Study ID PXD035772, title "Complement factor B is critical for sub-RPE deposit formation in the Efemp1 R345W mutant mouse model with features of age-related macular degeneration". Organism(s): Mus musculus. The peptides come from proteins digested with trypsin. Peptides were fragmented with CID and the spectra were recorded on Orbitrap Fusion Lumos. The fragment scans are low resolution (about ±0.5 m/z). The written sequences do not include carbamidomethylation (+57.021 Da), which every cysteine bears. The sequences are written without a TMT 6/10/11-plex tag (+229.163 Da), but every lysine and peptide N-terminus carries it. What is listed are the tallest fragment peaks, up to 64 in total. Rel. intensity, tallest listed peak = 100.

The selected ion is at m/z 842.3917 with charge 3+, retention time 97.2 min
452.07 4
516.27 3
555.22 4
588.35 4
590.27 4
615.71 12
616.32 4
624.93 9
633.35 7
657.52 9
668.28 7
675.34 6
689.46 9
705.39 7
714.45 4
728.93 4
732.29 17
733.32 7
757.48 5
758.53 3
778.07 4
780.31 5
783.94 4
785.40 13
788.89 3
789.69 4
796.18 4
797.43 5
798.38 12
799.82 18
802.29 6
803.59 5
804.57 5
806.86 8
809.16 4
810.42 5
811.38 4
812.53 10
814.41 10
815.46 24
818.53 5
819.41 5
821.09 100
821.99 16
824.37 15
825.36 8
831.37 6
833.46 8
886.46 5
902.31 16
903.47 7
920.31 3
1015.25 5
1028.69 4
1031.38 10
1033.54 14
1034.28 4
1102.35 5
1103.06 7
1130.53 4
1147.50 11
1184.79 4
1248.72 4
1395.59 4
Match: LCSDQSLNTM[Oxidation]VEAVGSHEM[Oxidation]R (confidence 0.99)
Formula: C98[13C]4H170N29[15N]O38S3
Calculated mass: 2524.1559 Da
Error: -1.0 ppm
Intensity explained: 33%
Observed mass: 2524.153 Da
What each peak is: 588.35 y4, 675.34 y5, 732.29 y6, 831.37 y7, 902.31 y8, 1031.38 y9, 590.27 b3, 705.39 b4, 833.46 b5, 920.31 b6, 1033.54 b7, 1147.50 b8, 1248.72 b9, 624.93 b9++, 1395.59 b10, 812.53 b12++, 814.41 y7-NH3, 815.46 b5-H2O, 689.46 b10-H2O++, 733.32 y6 iso1